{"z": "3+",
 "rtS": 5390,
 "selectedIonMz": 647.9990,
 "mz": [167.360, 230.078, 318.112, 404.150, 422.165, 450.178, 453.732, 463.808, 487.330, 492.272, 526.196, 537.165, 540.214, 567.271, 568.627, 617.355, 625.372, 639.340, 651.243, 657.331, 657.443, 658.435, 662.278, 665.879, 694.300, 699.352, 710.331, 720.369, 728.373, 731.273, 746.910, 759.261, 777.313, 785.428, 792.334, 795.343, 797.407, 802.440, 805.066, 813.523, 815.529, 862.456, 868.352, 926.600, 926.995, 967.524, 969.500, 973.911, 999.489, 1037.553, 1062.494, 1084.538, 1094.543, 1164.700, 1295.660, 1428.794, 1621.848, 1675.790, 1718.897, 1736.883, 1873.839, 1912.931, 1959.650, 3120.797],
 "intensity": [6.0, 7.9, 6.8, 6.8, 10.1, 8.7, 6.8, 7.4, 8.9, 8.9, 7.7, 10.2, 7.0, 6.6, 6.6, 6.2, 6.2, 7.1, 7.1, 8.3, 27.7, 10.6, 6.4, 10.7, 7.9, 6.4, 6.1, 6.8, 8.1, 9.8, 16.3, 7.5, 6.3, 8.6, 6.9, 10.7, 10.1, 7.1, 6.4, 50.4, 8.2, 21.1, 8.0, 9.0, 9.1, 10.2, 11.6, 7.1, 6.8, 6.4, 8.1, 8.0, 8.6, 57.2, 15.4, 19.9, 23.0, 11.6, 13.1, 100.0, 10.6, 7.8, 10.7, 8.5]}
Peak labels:
m/z 463.808: y9(2+)
m/z 487.330: y4
m/z 657.443: y6
m/z 759.261: b6
m/z 813.523: y8
m/z 926.600: y9
Best hit: GFDEYM(ox)KELGVGIALRK (confidence 0.90)
Modifications: oxidation on M6
Theoretical neutral mass: 1941.0030 Da
Precursor mass error: -14.3 ppm

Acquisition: Species sampled: Homo sapiens. The sample: material: esophageal biopsy. The digest was prepared with trypsin. The data come from timsTOF Pro 2.